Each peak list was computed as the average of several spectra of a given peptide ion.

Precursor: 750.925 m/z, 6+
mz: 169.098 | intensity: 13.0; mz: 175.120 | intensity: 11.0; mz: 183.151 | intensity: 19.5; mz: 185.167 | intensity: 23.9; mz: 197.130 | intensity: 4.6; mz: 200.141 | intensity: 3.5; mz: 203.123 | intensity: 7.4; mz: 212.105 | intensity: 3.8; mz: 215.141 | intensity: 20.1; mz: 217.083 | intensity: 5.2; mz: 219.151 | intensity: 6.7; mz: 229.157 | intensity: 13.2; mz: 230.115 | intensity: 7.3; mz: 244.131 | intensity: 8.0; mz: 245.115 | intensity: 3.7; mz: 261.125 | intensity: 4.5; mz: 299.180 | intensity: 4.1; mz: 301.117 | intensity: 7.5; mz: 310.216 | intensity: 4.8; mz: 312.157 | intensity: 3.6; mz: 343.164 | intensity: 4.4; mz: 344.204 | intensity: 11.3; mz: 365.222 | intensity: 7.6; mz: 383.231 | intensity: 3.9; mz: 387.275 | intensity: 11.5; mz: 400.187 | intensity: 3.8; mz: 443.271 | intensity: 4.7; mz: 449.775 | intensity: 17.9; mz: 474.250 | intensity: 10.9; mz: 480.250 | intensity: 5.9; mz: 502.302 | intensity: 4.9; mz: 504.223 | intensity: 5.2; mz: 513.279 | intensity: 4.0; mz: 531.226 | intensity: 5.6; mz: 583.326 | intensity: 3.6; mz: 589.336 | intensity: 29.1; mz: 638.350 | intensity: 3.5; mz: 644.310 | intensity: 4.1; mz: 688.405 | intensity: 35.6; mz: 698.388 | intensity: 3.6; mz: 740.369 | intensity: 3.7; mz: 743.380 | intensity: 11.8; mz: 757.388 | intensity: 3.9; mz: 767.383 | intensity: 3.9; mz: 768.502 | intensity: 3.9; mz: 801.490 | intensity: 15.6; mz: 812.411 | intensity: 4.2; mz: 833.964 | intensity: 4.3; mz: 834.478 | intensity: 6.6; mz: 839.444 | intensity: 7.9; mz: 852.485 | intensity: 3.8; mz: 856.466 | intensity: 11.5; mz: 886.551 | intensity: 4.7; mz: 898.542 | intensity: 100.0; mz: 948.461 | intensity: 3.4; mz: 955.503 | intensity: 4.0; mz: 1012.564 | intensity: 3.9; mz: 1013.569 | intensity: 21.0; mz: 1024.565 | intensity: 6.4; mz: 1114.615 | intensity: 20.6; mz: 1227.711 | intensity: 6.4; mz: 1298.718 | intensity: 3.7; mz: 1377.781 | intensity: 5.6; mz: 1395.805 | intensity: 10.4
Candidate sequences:
#1 SLRRPGALQGEIAIAIPPHVRLVM[Oxidation]VAN[Deamidated]DLPALTDPLVSDVLR [fairly high]
Modified residues: oxidation on M24 and deamidation on N27
Elemental formula: C200H339N57O58S
Intensity explained: 55%
Bonds covered: 12 of 41
Order not fixed by the main ion series: S1-E11, I12-L29, P30-A31, V40-L41
What each peak is: 169.10 internal PA | 175.12 y_1 | 197.13 internal LT-H2O | 215.14 internal LT | 217.08 internal TD | 310.22 internal PLV | 383.23 internal PALT | 387.28 y_3 | 449.78 y_8++ | 502.30 y_4 | 583.33 b_11++ | 589.34 y_5 | 688.41 y_6 | 801.49 y_7 | 898.54 y_8 | 1013.57 y_9 | 1114.62 y_10 | 1227.71 y_11 | 1377.78 y_13-H2O | 1395.81 y_13

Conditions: Sample origin: Escherichia coli. Fragmented using HCD.